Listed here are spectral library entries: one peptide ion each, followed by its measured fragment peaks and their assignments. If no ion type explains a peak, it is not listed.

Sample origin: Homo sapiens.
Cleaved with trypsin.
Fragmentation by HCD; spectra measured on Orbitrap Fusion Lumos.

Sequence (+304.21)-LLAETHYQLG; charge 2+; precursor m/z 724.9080
- 110.071=678 Imm-H
- 136.076=133 Imm-Y
- 211.119=48 internal TH-CO
- 239.113=62 internal TH
- 273.134=40 internal HY-CO
- 292.129=146 internal YQ
- 299.171=82 y3-H2O
- 301.129=65 internal HY
- 305.214=32 intact tag
- 317.182=17 y3
- 390.304=25 a1
- 402.177=50 internal THY
- 405.213=24 internal YQL
- 418.299=160 b1
- 429.187=46 internal HYQ
- 463.218=20 y4-NH3
- 476.283=267 b6-H2O 2+
- 485.288=691 b6 2+
- 530.235=38 internal THYQ
- 531.383=154 b2
- 566.820=287 b7 2+
- 602.419=178 b3
- 617.303=46 y5
- 621.843=27 b8-H2O 2+
- 630.849=414 b8 2+
- 687.391=33 b9 2+
- 703.467=30 a4
- 716.393=29 precursor-NH3 2+
- 718.350=20 y6
- 731.462=464 b4
- 804.515=69 a5
- 814.499=289 b5-H2O
- 832.509=999 b5
- 941.572=64 a6
- 951.557=36 b6-H2O
- 969.568=125 b6
- 1132.631=21 b7
Confidence in the match: 99%

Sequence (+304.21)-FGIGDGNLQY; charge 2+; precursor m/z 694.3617
- 120.081=44 Imm-F
- 136.076=68 Imm-Y
- 145.061=22 internal GD-CO
- 172.071=31 internal GN
- 173.055=40 internal GD
- 182.081=62 y1
- 230.077=34 internal GDG
- 242.149=83 internal LQ
- 285.155=40 internal GNL
- 287.098=28 internal DGN
- 292.129=432 y2-H2O
- 293.113=285 y2-NH3
- 305.214=36 intact tag
- 310.139=64 y2
- 344.120=48 internal GDGN
- 400.182=22 internal DGNL
- 424.288=45 a1
- 452.283=244 b1
- 509.304=515 b2
- 594.393=194 a3
- 622.388=635 b3
- 679.409=216 b4
- 794.436=345 b5
- 851.458=271 b6
- 937.506=163 a7
- 947.489=54 b7-H2O
- 965.500=999 b7
- 1050.589=81 a8
- 1078.584=140 b8
Confidence in the match: 99%

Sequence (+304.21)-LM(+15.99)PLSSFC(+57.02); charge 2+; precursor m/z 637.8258
- 120.081=311 Imm-F
- 179.048=756 y1
- 183.149=197 internal PL-CO
- 201.123=22 internal LS
- 211.144=28 internal PL
- 280.165=53 internal PLS-H2O
- 298.176=72 internal PLS
- 305.214=51 intact tag
- 326.117=297 y2
- 390.303=68 a1
- 413.149=19 y3
- 418.299=462 b1
- 501.336=215 b2-CH4SO
- 565.334=999 b2
- 710.317=19 y6
- 711.473=68 b4-CH4SO
- 747.474=68 a4
- 775.471=132 b4
- 798.505=52 b5-CH4SO
- 834.507=28 a5
- 844.495=30 b5-H2O
- 862.502=87 b5
- 885.534=38 b6-CH4SO
- 921.539=24 a6
- 931.524=123 b6-H2O
- 949.535=38 b6
- 1032.602=25 b7-CH4SO
Confidence in the match: 99%

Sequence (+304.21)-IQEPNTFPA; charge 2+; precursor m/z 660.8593
- 120.081=241 Imm-F
- 184.108=19 internal PN-CO
- 187.107=789 y2
- 198.087=23 internal NT-H2O
- 212.103=97 internal PN
- 216.098=21 internal NT
- 295.140=245 internal PNT-H2O
- 305.214=29 intact tag
- 313.150=83 internal PNT
- 334.176=38 y3
- 390.303=57 a1
- 418.299=283 b1
- 518.362=14 a2
- 546.357=257 b2
- 647.404=112 a3
- 658.373=18 b3-NH3
- 675.399=999 b3
- 772.452=19 b4
- 858.499=13 a5
- 886.494=121 b5
- 959.546=53 a6
- 969.531=181 b6-H2O
- 987.541=126 b6
- 1106.614=53 a7
- 1116.598=29 b7-H2O
- 1134.608=37 b7
Confidence in the match: 99%